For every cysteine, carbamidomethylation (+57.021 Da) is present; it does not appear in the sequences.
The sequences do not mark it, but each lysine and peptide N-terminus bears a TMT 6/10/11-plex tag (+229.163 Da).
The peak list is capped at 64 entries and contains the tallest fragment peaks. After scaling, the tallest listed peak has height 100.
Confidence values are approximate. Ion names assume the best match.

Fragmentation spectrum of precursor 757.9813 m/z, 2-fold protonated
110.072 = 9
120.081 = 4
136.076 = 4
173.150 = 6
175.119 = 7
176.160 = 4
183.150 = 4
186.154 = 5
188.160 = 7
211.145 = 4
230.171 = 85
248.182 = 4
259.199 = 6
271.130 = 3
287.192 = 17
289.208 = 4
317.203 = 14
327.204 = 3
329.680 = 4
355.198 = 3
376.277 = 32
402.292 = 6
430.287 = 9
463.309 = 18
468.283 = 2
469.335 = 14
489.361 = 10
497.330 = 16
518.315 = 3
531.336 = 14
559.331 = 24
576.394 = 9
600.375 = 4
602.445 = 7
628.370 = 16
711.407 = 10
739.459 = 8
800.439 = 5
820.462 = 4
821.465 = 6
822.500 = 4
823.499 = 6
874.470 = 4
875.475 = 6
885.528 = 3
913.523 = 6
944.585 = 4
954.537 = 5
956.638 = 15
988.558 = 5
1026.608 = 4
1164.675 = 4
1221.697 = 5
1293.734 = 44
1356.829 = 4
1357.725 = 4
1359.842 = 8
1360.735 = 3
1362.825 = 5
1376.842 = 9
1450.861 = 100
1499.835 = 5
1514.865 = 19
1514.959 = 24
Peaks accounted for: 376.28: y1 +K | 489.36: y2 +L | 602.45: y3 +L | 956.64: y7 | 317.20: b1 +S | 430.29: b2 +L | 559.33: b3 +E | 800.44: b6 +PSG | 913.52: b7 +I | 1026.61: b8 +L | 289.21: a1 | 402.29: a2 | 531.34: a3 | 885.53: a7 | 1514.96: precursor | 355.20: internal PSGI | 468.28: internal PSGIL | 230.17: intact tag
Proposed sequence: SLEPSGILLK, near certain, 99%
Modified residues: only the fixed ones
Formula: C64[13C]8H125N13[15N]2O19
Theoretical neutral mass: 1513.9485 Da
Source protein: Rho GTPase-activating protein 21 (ARHGAP21, Q5T5U3)

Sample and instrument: Derived from Homo sapiens. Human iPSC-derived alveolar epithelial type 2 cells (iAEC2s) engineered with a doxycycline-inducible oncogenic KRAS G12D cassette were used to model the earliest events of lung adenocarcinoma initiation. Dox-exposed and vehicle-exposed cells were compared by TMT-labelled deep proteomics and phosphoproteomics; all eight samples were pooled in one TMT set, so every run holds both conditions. Conditions of this sample: strain: iPSC line with NKX2-1 GFP and SFTPC tdTomato reporters; material: iPSC-derived alveolar epithelial type 2 cells; genotype: doxycycline-inducible KRAS G12D in AAVS1; extract: whole proteome; tmt mix: doxycycline vs vehicle. The digestion used trypsin. The mass spectrometer used for acquisition was Q Exactive HF-X. Fragments with a clear isotope pattern were recalculated as singly charged ions.